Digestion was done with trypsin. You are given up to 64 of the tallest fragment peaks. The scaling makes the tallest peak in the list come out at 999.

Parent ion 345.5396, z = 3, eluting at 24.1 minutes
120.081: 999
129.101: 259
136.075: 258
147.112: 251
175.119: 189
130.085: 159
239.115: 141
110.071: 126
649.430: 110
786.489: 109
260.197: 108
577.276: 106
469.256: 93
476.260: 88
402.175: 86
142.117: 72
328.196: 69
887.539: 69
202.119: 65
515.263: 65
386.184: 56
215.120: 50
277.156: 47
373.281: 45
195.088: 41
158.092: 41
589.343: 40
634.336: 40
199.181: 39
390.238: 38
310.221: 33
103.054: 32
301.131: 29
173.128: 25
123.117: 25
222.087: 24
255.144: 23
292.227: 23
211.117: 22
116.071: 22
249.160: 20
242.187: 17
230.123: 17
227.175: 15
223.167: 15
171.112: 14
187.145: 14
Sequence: FTHYLLLK
Assignment confidence: 99%
Modifications: none
Formula: C52H79N11O11
Intensity explained: 73%
Bond coverage: 6 of 7
Ions assigned: y(1) = 147.112, y(2) = 260.197, y(3) = 373.281, y(3)²⁺ = 187.145, y(5) = 649.430, y(6) = 786.489, y(7) = 887.539, b(3) = 386.184, y(1)-H2O = 129.101, y(1)-NH3 = 130.085, y(2)-H2O = 242.187, internal-LL-CO = 199.181, internal-TH-CO = 211.117, internal-LL = 227.175, internal-TH = 239.115, internal-YL-CO = 249.160, internal-YL = 277.156, internal-HY = 301.131, internal-YLL = 390.238, internal-THY = 402.175, internal-THYL = 515.263, imm H = 110.071, imm F = 120.081, imm Y = 136.075